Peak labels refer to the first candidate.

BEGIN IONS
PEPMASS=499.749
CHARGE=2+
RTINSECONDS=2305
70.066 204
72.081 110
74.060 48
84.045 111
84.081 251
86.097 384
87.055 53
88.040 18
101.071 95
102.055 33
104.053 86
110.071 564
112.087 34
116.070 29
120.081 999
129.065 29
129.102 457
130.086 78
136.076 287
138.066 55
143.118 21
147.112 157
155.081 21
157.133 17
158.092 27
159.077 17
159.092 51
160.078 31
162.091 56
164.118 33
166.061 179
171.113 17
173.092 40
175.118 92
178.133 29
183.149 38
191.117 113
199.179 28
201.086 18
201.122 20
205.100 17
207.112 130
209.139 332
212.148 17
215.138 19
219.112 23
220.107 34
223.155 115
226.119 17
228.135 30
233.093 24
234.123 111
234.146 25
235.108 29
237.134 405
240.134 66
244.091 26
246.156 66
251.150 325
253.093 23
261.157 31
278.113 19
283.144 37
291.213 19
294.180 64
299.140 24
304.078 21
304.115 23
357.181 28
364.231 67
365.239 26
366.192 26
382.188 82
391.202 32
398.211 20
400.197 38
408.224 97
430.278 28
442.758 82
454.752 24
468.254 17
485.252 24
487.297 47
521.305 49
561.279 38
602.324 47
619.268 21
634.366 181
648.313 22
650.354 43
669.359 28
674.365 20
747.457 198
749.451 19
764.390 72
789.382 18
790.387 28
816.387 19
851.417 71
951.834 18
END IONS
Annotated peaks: y1 +K at 147.112, y2 +F at 294.180, y3 +N at 408.224, y4 +I at 521.305, y4++ at 261.157, y5 +E at 650.354, y6 +N at 764.390, y7 +S at 851.417, b2 +FS at 235.108, y1-H2O at 129.102, y1-NH3 at 130.086, y3-NH3 at 391.202, a2 at 207.112, imm. E-H2O at 84.045, imm. K-NH3 at 84.081, imm. L/I at 86.097, imm. N at 87.055, imm. E at 102.055, imm. F at 120.081
Sequences that fit:
* FSNEINFK: 0.99
Modifications: none
Theoretical neutral mass: 997.4869 Da
Intensity explained: 37%
Backbone bonds with an ion: 7 of 7
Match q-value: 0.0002
Neutral mass: 997.483 Da
Order not shown by the fragments: none

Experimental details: The sample was sourced from Maribacter sp. MAR_2009_72. The sample: strain: MAR_2009_72 (DSM 29384); material: cells; medium: HaHa_100V with 0.3 g/L casamino acids; treatment: galactose; dose: 2 g/L; time: harvest at OD600 0.25. Digestion enzyme: trypsin. Mass spectrometer Q Exactive HF, fragmentation HCD.